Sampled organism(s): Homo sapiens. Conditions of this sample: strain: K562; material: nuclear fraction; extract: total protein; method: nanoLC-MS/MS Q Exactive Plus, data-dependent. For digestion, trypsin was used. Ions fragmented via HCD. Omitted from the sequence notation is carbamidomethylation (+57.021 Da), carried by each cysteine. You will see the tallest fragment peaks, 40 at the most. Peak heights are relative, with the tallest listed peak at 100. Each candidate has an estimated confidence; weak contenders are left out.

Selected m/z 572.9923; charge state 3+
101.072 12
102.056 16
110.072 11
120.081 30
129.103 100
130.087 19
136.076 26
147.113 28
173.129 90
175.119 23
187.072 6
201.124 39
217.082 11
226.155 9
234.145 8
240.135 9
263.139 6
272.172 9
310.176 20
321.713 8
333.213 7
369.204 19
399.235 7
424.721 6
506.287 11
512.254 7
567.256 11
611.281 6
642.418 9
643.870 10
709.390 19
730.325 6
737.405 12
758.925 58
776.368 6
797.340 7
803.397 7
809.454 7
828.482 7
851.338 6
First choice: TVVMDKSKGEPVISVK (0.90)
Mods: none; Mass error: +3.4 ppm; Intensity explained: 60%; Backbone bonds with an ion: 7 of 15; Source protein: Scaffold attachment factor B2 (SAFB2, Q14151); Protein's organism: Homo sapiens
Peak annotations: 129.103 y1-H2O; 173.129 a2; 758.925 y14++; 201.124 b2; 147.113 y1; 709.390 y13++; 130.087 y1-NH3; 102.056 imm(E); 506.287 y14+++; 643.870 y12++; 642.418 y6; 321.713 y6++; 828.482 y8; 333.213 y3; 187.072 int. GE